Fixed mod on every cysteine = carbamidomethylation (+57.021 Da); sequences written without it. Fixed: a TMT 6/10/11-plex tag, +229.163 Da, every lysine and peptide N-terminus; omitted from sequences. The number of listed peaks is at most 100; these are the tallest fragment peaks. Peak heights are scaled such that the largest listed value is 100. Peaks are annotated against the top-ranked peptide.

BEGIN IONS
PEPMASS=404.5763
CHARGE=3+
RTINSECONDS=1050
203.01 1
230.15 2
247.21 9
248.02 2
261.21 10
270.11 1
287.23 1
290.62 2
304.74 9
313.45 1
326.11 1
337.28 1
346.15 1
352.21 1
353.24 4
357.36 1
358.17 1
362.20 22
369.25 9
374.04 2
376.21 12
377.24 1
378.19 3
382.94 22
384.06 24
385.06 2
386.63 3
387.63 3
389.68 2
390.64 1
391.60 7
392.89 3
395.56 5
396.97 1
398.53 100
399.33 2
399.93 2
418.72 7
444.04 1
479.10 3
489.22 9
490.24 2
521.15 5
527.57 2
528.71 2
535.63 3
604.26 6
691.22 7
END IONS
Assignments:
y1 +K 376.21
y2 +L 489.22
y3 +D 604.26
y4 +S 691.22
b2 +GP 384.06
b3 +H 521.15
b3 2+ 261.21
b4 2+ +S 304.74
b5 2+ +D 362.20
b6 2+ +L 418.72
parent-H2O 3+ 398.53
y1 13C 377.24
b2 13C 385.06
y2 13C 490.24
First choice: GPHSDLK [almost certain]
Formula: C48[13C]8H92N12[15N]2O15; Precursor mass error: -0.4 ppm; Share of listed intensity explained: 67%; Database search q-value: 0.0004; Protein match: V-type proton ATPase subunit a (Tcirg1, Q91W06); Taxon: Mus musculus; Order not shown by the fragments: G1-P2

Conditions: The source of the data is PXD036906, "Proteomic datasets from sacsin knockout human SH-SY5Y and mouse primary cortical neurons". Sample source (organism): Mus musculus. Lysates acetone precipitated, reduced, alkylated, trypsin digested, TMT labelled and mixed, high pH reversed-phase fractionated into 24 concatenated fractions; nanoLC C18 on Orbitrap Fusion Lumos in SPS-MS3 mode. Protease used: trypsin. Fragmentation by CID. Fragments were measured at unit resolution, so match them within 0.5 m/z.